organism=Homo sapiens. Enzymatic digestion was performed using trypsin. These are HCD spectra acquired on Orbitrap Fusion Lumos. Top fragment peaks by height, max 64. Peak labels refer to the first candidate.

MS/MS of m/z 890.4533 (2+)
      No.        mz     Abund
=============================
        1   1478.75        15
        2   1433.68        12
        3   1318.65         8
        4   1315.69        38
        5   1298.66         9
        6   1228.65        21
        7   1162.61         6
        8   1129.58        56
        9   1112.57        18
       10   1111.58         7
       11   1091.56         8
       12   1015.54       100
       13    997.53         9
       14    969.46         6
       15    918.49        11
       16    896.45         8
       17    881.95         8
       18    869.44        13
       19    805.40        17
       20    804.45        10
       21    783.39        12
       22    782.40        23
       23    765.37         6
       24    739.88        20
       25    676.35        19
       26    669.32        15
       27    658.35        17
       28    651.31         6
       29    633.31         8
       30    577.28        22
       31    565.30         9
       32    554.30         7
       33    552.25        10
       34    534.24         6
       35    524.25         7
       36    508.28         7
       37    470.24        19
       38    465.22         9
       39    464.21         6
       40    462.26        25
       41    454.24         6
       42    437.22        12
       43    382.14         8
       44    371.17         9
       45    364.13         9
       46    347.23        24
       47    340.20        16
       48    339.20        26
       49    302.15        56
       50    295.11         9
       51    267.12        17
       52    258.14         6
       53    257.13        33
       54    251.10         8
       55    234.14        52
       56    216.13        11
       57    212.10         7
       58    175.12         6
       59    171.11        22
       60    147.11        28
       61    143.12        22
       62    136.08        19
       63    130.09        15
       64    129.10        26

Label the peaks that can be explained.
147.11 = y1 +K | 234.14 = y2 +S | 347.23 = y3 +L | 462.26 = y4 +D | 577.28 = y5 +D | 676.35 = y6 +V | 804.45 = y7 +K | 918.49 = y8 +N | 1015.54 = y9 +P | 508.28 = y9(2+) | 1129.58 = y10 +N | 565.30 = y10(2+) | 1228.65 = y11 +V | 1315.69 = y12 +S | 658.35 = y12(2+) | 1478.75 = y13 +Y | 739.88 = y13(2+) | 805.40 = y14(2+) +M | 171.11 = b2 +GL | 302.15 = b3 +M | 465.22 = b4 +Y | 552.25 = b5 +S | 651.31 = b6 +V | 1318.65 = b12 | 1433.68 = b13 +D | 129.10 = y1-18 | 130.09 = y1-17 | 216.13 = y2-18 | 997.53 = y9-18 | 1111.58 = y10-18 | 1112.57 = y10-17 | 1298.66 = y12-17 | 534.24 = b5-18 | 633.31 = b6-18 | 143.12 = a2 | 437.22 = a4 | 524.25 = a5 | 881.95 = parent-17(2+) | 212.10 = int NP | 251.10 = int YS | 267.12 = int MY-28 | 295.11 = int MY | 340.20 = int PNK | 364.13 = int MYS-18 | 382.14 = int MYS | 454.24 = int NPNK | 464.21 = int YSVN | 669.32 = int PNKVDD | 136.08 = imm. Y

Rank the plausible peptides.
GLMYSVNPNKVDDLSK
Posterior probability: 99%

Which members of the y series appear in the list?
y1, y2, y3, y4, y5, y6, y7, y8, y9, y10, y11, y12, y13 and y14.

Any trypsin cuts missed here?
Yes, 1; the enzyme did not cut after K10.